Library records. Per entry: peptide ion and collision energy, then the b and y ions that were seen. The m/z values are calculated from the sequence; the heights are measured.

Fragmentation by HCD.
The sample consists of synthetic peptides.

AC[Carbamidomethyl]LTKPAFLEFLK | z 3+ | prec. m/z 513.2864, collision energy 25
147.113 7 y1
232.075 39 b2
260.197 2 y2
325.200 2 y5++
345.159 5 b3
398.734 2 y6++
407.265 6 y3
446.207 2 b4
482.779 10 y8++
536.308 8 y4
546.826 16 y9++
597.350 21 y10++
649.392 10 y5
653.892 100 y11++
733.907 15 y12++
742.392 2 b7
796.460 3 y6
867.497 2 y7
889.460 3 b8
964.550 34 y8

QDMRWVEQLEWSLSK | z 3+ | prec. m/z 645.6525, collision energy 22
147.113 8 y1
234.145 22 y2
244.093 8 b2
347.229 8 y3
359.160 3 b5++
375.195 5 y6++
408.695 14 b6++
431.737 11 y7++
434.261 27 y4
473.216 30 b7++
495.766 11 y8++
537.245 54 b8++
560.288 8 y9++
593.787 22 b9++
620.340 76 y5
658.309 19 b10++
717.314 5 b5
749.383 100 y6
780.912 5 y12++
794.864 3 b12++
816.382 16 b6
846.432 27 y13++
862.467 62 y7
894.922 5 b14++
903.946 16 y14++
945.425 16 b7
990.525 27 y8
1073.483 11 b8
1119.568 24 y9
1315.610 3 b10

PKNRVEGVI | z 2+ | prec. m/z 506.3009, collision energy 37
132.102 56 y1
226.155 16 b2
231.170 11 y2
248.653 7 b4++
298.187 2 b5++
362.709 15 b6++
391.219 44 b7++
440.754 40 b8++
457.775 7 y8++
496.299 15 b4
595.367 5 b5
672.404 5 y6
724.410 24 b6
781.432 100 b7
786.447 89 y7
880.500 44 b8
914.542 71 y8

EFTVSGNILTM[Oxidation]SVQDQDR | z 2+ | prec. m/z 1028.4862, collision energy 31
175.119 39 y1
277.118 37 b2
290.146 18 y2
378.166 52 b3
418.204 60 y3
477.234 10 b4
533.231 48 y4
564.266 7 b5
621.288 2 b6
661.290 63 y5
735.331 14 b7
760.358 27 y6
847.390 76 y7
848.415 59 b8
994.426 39 y8
1095.474 88 y9
1208.558 100 y10
1209.582 77 b11
1321.642 18 y11
1435.685 4 y12
1492.706 16 y13
1579.738 20 y14

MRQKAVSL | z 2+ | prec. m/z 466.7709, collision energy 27
132.102 14 y1
219.134 100 y2
308.173 14 b5++
318.202 7 y3
357.708 86 b6++
401.224 50 b7++
544.302 29 b4
615.340 36 b5
714.408 100 b6

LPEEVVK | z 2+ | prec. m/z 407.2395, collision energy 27
147.113 5 y1
211.144 2 b2
246.181 2 y2
345.250 2 y3
350.697 100 y6++
474.292 4 y4
603.335 11 y5
700.388 33 y6